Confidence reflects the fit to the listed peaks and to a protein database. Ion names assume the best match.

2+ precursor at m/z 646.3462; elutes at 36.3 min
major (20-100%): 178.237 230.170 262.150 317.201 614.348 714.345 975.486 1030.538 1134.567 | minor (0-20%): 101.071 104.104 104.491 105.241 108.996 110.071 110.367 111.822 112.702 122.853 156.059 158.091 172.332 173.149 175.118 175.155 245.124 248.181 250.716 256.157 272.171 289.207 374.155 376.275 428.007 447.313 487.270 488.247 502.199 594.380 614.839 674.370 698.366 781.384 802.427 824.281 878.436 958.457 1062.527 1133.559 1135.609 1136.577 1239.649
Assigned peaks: 175.118 = y1 +R, 262.150 = y2 +S, 781.384 = y6, 878.436 = y7 +P, 975.486 = y8 +P, 488.247 = y8(2+), 317.201 = b1 +(+229.16)-S, 674.370 = b4 +PPY, 802.427 = b5 +Q, 1030.538 = b7 +LD, 158.091 = y1-17, 245.124 = y2-17, 958.457 = y8-17, 289.207 = a1, 714.345 = internal PPYQLD, 101.071 = Q immonium, 230.170 = cleaved tag
Assignment: (+229.16)-SPPYQLDSR
Estimated probability: 0.99
Modified residues: a TMT 6/10/11-plex tag on the N-terminus; Calculated mass: 1290.6771 Da; Intensity explained: 61%; Bonds covered: 7 of 8; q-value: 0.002; Protein match: Ig-like domain-containing protein (BCAM, A0ABI7Y6U1); Residues: 92-100; Order not shown by the fragments: L6-D7

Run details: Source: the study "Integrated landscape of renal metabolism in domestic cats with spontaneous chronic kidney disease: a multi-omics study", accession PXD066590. The sample was sourced from Felis catus. The sample: material: kidney cortex. Digestion was done with trypsin. Instrument | Orbitrap Fusion Lumos.